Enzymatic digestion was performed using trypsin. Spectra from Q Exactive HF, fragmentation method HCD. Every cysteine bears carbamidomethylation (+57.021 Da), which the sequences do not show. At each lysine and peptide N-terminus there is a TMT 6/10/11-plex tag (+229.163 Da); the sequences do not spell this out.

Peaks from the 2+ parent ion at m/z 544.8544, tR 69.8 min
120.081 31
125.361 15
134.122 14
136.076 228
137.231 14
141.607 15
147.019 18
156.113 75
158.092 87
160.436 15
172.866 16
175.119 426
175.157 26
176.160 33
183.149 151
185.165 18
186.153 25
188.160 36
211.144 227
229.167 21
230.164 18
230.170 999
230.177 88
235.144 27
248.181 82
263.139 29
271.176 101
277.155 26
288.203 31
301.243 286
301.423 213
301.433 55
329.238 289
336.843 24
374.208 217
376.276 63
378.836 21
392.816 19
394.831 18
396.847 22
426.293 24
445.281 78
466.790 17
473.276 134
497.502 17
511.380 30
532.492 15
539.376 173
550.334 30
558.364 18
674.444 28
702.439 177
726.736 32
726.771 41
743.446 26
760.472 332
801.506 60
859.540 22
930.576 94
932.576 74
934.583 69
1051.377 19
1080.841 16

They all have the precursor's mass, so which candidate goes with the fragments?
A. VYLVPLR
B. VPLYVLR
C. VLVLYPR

B, VPLYVLR. Matched b and y ions stand at 5 for A, 9 for B and 3 for C.

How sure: 98%
Identified fragments: intact tag at 230.170, y1 at 175.119, y6 at 760.472, b1 at 329.238, a1 at 301.243, immonium Y at 136.076, int PL at 211.144, int PLY at 374.208, b4 at 702.439, b3 at 539.376, int PL-28 at 183.149, int PLYV at 473.276, y2-17 at 271.176, y1-17 at 158.092, b5 at 801.506, y2 at 288.203, y4 at 550.334, a3 at 511.380, int YV at 263.139, a4 at 674.444, int YV-28 at 235.144, y6-17 at 743.446, int LY at 277.155, b2 at 426.293